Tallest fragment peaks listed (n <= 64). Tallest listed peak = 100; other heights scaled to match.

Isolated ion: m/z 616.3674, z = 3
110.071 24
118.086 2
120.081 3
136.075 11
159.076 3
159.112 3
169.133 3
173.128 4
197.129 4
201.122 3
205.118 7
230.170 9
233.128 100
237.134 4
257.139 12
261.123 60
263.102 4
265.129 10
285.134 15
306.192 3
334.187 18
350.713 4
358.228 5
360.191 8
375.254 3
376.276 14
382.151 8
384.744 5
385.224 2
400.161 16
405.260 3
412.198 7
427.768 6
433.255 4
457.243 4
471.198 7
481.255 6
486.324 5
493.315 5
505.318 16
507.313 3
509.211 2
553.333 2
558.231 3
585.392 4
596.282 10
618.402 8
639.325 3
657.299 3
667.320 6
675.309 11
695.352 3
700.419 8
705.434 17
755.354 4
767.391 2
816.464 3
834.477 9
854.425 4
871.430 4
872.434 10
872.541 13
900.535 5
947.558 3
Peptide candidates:
#1 QK(tmt)VDSLLESLEK(tmt) | highly likely, 95%
Mods: a TMT 6/10/11-plex tag on K2 and a TMT 6/10/11-plex tag on K12 | Calculated mass: 1846.0817 Da | Error: -0.7 ppm | Taxon: Mus musculus | Precursor neutral mass: 1846.080 Da | Residues whose order the peaks leave open: Q1-K2, S5-L6
Peak annotations: y4 = 705.434 | y2 = 505.318 | y1 = 376.276 | a6 = 872.541 | cleaved tag = 230.170 | y5 = 834.477 | y3 = 618.402 | b4 = 700.419 | b6 = 900.535 | b2 = 486.324 | b3 = 585.392 | b4 2+ = 350.713 | y5-H2O = 816.464 | y6 = 947.558 | b7 2+ = 507.313 | b5-H2O 2+ = 385.224

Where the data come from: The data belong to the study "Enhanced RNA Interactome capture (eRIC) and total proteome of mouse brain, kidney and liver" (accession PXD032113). Source organism: Mus musculus. Recorded for this sample: strain: C57BL/6J; genotype: wild type. Peptides were generated by digestion with trypsin. The experiment used Orbitrap Fusion Lumos as its mass spectrometer.